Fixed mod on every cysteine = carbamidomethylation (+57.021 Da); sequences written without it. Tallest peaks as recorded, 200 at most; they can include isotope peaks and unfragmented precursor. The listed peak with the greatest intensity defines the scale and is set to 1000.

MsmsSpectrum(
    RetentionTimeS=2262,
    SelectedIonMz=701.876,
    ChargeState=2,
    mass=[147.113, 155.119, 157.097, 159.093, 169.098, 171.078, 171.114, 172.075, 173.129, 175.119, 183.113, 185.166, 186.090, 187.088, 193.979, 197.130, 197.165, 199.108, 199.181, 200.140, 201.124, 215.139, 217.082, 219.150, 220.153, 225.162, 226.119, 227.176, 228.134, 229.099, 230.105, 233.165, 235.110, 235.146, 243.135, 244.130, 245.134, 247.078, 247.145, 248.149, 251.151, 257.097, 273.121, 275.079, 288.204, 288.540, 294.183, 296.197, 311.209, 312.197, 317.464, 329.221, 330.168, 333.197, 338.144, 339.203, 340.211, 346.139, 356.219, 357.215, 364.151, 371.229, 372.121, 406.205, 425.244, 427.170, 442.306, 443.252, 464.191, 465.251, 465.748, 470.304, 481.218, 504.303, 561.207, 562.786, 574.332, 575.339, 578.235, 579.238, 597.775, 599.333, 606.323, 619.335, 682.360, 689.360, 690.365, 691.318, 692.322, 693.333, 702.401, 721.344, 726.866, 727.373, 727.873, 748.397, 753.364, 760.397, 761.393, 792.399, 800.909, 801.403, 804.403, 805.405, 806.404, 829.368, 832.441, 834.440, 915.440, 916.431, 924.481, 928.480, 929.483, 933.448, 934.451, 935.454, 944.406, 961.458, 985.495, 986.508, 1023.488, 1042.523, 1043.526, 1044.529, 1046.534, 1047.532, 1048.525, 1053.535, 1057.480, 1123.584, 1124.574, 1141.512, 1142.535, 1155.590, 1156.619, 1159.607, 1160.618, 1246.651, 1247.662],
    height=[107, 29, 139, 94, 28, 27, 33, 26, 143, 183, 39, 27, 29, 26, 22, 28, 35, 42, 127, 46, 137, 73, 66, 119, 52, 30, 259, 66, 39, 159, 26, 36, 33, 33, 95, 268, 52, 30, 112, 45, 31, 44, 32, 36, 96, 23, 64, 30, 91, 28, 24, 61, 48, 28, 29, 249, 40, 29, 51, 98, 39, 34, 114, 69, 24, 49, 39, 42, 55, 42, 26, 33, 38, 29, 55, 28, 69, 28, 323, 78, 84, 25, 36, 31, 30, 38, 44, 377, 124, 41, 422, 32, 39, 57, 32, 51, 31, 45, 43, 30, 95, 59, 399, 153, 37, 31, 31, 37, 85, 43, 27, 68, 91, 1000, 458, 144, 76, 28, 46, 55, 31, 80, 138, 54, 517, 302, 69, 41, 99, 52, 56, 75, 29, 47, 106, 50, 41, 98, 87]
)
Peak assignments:
| m/z | ion |
|---|---|
| 175.119 | y1 +R |
| 464.191 | y3 +CE |
| 578.235 | y4 +N |
| 691.318 | y5 +I |
| 804.403 | y6 +L |
| 933.448 | y7 +E |
| 1046.534 | y8 +I |
| 1159.607 | y9 +L |
| 1246.651 | y10 +S |
| 157.097 | b2 +GV |
| 244.130 | b3 +S |
| 357.215 | b4 +L |
| 470.304 | b5 +I |
| 599.333 | b6 +E |
| 561.207 | y4-17 |
| 915.440 | y7-18 |
| 916.431 | y7-17 |
| 226.119 | b3-18 |
| 339.203 | b4-18 |
| 329.221 | a4 |
| 442.306 | a5 |
| 173.129 | int(SL-28) |
| 183.113 | int(SL-18) |
| 199.181 | int(LI-28) |
| 200.140 | int(IN-28) |
| 201.124 | int(SL) |
| 215.139 | int(IE-28) |
| 227.176 | int(LI) |
| 228.134 | int(IN) |
| 243.135 | int(IE) |
| 356.219 | int(LIE) |
| 443.252 | int(SLIE) |
| 245.134 | b3 13C |
| 579.238 | y4 13C |
| 692.322 | y5 13C |
| 805.405 | y6 13C |
| 806.404 | y6 13C2 |
| 934.451 | y7 13C |
| 935.454 | y7 13C2 |
| 1047.532 | y8 13C |
| 1160.618 | y9 13C |
| 1247.662 | y10 13C |
Peptide: GVSLIELINCER
Reliability: very high, 99%
Modifications: only the fixed ones | Monoisotopic mass: 1401.7286 Da | Intensity explained: 56% | Bonds covered: 9 of 11 | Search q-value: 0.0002 | Residues whose order the peaks leave open: G1-V2, C10-E11
Apparently also in the isolation window: FVLGGPAADAGLTGR, charge 2, m/z 701.38; its peaks: b2 247.145, y6 574.332, y7 689.360, y8 760.397, y10 928.480, y12 1042.523

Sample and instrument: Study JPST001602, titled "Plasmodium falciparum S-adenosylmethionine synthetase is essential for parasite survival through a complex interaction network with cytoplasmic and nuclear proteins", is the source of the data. Experimental condition: organism: Plasmodium falciparum; strain: NF54; extract: streptavidin pull-down of biotinylated proteins; method: nanoLC-MS/MS Orbitrap Exploris 480 DDA positive mode. The protein sample was treated with trypsin for digestion. Fragmentation was carried out by HCD.